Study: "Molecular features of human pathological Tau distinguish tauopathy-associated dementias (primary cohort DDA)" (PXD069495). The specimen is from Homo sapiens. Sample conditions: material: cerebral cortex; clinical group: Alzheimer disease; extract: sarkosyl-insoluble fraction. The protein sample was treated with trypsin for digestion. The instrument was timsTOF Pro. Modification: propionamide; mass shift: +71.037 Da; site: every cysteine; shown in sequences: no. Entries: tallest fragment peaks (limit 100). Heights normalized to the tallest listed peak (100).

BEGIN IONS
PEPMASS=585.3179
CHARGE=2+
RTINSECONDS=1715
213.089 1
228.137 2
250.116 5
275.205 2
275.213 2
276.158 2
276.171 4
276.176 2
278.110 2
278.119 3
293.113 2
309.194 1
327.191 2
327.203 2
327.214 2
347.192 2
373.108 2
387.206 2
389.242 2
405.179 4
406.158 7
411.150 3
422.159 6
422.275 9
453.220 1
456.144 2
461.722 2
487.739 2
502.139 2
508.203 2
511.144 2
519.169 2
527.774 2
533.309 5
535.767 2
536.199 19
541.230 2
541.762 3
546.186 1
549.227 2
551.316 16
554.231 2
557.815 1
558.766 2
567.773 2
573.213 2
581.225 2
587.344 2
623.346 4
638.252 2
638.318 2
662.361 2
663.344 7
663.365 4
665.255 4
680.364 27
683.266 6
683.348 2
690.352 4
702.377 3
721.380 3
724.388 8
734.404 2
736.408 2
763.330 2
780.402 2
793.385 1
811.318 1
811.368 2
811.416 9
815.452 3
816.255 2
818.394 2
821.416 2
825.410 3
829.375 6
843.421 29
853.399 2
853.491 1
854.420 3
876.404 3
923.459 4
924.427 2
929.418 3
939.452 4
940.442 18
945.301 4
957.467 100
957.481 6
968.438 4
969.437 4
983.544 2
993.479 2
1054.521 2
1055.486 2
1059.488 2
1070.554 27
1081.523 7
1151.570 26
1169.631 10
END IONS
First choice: VINYEEFKK
Certainty: 99%
Calculated monoisotopic mass: 1168.6128 Da; Precursor mass error: +7.2 ppm; Explained intensity: 54%; Source protein: Tubulin polymerization-promoting protein family member 3 (TPPP3, Q9BW30); Protein positions: 69-77; Order not shown by the fragments: none
Fragment assignments:
ion	m/z
y7	957.467
y6	843.421
y5	680.364
y8	1070.554
internal-NYEE	536.199
y7-NH3	940.442
y4	551.316
y3	422.275
internal-EEF	406.158
y5-NH3	663.344
y4-H2O	533.309
internal-FK	276.171
y7-H2O	939.452
y6-H2O	825.410
y2	275.205
y5-H2O	662.361
b3	327.203
internal-YE	293.113
y4²⁺	276.158
b3-H2O	309.194